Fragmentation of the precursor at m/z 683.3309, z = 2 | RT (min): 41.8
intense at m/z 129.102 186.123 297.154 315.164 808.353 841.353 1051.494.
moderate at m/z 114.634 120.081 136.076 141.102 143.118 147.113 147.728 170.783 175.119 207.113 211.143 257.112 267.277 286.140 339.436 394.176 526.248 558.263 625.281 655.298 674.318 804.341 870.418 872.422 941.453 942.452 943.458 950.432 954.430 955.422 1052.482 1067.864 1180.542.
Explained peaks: {"imm. F": 120.081, "y1-H2O": 129.102, "y1": 147.113, "b2": 186.123, "internal-PI": 211.143, "b3-H2O": 297.154, "b3": 315.164, "y9(2+)": 526.248, "y5": 625.281, "prec-H2O(2+)": 674.318, "y7": 841.353, "y8": 954.430, "y9": 1051.494, "y10": 1180.542}
Peptide: GKEPISEDDFTK 99%
Mods: none; Error: +0.9 ppm; Explained intensity: 55%; Bonds covered: 6 of 11; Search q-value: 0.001; Species: Marchantia polymorpha; Measured neutral mass: 1364.647 Da

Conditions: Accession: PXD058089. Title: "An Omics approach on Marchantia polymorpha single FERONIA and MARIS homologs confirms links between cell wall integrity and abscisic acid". Organism of origin: Marchantia polymorpha. Sample conditions: run type: fraction series; material: thallus with rhizoids; pooled conditions: Tak-1, Tak-2, Mpfer-1, Mpmri-1; extract: strong cation exchange fractionation; fraction: SCX fraction 6. Protease: trypsin. Measured on Q Exactive Plus (HCD).